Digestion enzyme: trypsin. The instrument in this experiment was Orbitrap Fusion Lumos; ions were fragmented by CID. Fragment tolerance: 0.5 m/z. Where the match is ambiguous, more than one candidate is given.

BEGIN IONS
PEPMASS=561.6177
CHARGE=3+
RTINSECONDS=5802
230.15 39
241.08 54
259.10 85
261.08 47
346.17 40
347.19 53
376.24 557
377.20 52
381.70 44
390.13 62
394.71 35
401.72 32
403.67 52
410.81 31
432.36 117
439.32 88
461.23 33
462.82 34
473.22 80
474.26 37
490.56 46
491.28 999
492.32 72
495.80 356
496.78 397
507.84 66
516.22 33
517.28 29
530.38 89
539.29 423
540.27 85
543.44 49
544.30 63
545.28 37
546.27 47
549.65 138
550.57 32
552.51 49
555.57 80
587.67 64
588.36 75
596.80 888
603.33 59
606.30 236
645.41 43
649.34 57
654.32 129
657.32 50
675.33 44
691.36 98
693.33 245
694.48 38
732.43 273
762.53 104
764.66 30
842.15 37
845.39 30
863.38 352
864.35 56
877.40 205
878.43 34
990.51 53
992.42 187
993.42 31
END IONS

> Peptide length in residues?
10 residues long.

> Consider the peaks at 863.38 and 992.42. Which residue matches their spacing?
The distance between the peaks is 129.04, which fits the residue mass of glutamate (E), 129.04.

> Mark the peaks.
376.24 y1, 491.28 y2, 691.36 y4, 346.17 y4^2+, 410.81 y5^2+, 603.33 b3, 732.43 b4, 863.38 b5, 432.36 b5^2+, 992.42 b6, 496.78 b6^2+, 596.80 b8^2+, 654.32 b9^2+, 473.22 y2-H2O, 544.30 y3-H2O, 845.39 b5-H2O, 555.57 precursor-H2O^3+, 377.20 y1 M+1, 492.32 y2 M+1, 864.35 b5 M+1, 993.42 b6 M+1

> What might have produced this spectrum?
[TMT6plex]-LMEEMEEADK[TMT6plex]
Confidence in the match: very strong

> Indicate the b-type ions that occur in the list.
b3, b4, b5, b6, b8 and b9.

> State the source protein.
KICSTOR complex protein ITFG2 (ITFG2, Q969R8), residues 287 to 296.